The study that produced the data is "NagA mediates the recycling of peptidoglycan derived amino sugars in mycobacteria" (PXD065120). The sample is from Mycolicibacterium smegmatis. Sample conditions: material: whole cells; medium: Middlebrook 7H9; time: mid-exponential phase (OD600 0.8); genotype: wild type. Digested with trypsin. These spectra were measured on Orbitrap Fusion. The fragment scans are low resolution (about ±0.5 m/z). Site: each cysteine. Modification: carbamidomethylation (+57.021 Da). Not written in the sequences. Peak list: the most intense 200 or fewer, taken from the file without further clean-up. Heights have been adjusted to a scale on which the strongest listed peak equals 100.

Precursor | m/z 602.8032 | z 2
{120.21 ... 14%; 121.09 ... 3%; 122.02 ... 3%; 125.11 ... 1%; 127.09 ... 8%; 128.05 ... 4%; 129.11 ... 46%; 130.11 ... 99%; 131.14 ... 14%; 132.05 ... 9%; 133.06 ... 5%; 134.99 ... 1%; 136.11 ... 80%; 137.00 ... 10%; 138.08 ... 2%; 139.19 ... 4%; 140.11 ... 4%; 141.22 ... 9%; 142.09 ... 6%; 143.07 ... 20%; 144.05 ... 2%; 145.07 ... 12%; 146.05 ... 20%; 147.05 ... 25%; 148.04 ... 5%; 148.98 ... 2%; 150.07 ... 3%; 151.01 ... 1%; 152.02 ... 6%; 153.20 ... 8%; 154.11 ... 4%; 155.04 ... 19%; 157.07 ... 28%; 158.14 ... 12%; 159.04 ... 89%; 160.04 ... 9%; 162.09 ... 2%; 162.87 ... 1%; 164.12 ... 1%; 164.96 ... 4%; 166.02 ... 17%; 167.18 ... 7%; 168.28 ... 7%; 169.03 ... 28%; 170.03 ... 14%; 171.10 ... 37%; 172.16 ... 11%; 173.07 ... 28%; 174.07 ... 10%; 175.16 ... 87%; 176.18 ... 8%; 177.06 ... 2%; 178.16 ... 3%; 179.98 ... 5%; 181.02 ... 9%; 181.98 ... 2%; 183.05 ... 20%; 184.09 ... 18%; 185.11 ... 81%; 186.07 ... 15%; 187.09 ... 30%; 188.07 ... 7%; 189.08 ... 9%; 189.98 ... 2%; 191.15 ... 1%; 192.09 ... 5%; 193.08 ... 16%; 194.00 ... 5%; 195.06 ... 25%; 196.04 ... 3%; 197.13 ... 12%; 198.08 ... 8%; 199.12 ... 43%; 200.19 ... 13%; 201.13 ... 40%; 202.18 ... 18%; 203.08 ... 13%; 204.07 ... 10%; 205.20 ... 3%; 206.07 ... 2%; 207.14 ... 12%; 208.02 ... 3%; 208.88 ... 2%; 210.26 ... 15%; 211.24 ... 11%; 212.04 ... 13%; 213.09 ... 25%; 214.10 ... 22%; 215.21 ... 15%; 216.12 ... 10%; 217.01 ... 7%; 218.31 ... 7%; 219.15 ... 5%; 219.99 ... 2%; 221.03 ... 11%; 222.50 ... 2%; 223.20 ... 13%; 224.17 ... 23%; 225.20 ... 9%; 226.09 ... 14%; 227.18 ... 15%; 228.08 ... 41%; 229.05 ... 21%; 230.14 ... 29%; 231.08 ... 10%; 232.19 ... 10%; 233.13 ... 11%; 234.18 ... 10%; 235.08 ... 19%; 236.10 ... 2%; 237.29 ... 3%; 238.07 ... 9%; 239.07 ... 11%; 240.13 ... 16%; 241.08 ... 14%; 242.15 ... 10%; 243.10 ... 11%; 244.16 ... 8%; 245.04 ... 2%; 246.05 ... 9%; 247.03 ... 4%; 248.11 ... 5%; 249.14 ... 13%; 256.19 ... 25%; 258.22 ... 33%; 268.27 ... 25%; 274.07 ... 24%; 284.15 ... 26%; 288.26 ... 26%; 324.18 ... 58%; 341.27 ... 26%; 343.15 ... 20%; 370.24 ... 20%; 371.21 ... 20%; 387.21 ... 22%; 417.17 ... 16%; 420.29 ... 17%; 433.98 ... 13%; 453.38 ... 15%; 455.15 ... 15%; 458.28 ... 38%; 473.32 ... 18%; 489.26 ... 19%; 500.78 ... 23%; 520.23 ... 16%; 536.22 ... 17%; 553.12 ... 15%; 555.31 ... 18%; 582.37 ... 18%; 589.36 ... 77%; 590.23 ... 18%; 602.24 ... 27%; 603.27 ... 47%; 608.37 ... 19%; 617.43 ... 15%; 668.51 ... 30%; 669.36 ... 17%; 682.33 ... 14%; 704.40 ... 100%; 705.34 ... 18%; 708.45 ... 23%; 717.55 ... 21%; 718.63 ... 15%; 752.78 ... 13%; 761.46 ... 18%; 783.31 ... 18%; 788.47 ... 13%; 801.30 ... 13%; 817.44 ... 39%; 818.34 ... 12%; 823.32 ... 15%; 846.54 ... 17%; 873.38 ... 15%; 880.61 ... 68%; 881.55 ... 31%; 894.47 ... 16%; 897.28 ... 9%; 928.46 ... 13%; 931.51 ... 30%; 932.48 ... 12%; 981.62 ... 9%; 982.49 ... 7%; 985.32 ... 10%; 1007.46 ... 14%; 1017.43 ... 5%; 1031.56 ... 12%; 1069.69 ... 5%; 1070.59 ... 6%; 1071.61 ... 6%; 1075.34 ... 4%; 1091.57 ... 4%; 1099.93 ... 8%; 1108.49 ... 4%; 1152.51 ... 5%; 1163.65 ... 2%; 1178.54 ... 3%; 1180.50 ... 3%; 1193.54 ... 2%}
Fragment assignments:
  175.16 y1 +R
  288.26 y2 +I
  387.21 y3 +V
  458.28 y4 +A
  589.36 y5 +M
  704.40 y6 +D
  817.44 y7 +L
  931.51 y8 +N
  173.07 b2 +DG
  274.07 b3 +T
  157.07 y1-H2O
  1071.61 y10-H2O
  155.04 b2-H2O
  256.19 b3-H2O
  801.30 b8-NH3
  145.07 a2
  246.05 a3
  370.24 y3-NH3 or b4-H2O
  590.23 y5+i
  705.34 y6+i
  932.48 y8+i
Candidate: DGTNLDMAVIR
ID confidence: near certain
Next best: nothing close
Monoisotopic mass: 1203.5918 Da
Matched intensity: 20%
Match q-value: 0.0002
Protein: Acyl-CoA dehydrogenase (MSMEI_2025, I7G5M9)
Precursor neutral mass: 1203.592 Da
Residues whose order the peaks leave open: D1-G2